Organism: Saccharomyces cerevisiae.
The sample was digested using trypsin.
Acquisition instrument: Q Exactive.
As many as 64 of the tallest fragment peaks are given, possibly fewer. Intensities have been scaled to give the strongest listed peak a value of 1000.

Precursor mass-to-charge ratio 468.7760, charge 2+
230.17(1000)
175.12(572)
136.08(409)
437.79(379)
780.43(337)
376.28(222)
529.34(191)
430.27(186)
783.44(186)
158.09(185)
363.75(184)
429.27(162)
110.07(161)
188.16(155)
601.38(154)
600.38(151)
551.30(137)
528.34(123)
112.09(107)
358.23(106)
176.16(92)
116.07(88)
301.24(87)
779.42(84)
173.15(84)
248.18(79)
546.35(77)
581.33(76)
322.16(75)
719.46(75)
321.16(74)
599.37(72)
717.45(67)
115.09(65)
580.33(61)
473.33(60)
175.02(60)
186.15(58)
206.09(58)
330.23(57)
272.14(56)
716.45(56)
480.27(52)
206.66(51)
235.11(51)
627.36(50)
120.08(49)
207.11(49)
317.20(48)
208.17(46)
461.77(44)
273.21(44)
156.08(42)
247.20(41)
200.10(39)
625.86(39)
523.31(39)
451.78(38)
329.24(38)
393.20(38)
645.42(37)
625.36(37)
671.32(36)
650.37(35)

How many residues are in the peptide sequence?
Residue count: 7.

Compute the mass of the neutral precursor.
M = (m/z − 1.00728) × 2 = 935.537 Da.

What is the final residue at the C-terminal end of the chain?
The residue is arginine (R).

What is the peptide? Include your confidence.
#1 [+229.1629]-GAVAAYR, firm

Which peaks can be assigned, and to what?
imm(R-NH3) at 112.09 | imm(Y) at 136.08 | y1-NH3 at 158.09 | y1 at 175.12 | intact tag at 230.17 | y2-NH3 at 321.16 | a2 at 330.23 | b2 at 358.23 | b4 at 528.34 | b5 at 599.37

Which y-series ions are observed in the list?
y1.

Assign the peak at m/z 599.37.
mz=599.37; ion=b5; description=the first 5 residues (GAVAA), charge 1+

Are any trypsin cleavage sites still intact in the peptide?
No, none.

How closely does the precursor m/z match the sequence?
The mass error is -1.8 ppm, as the calculated m/z is 468.7769.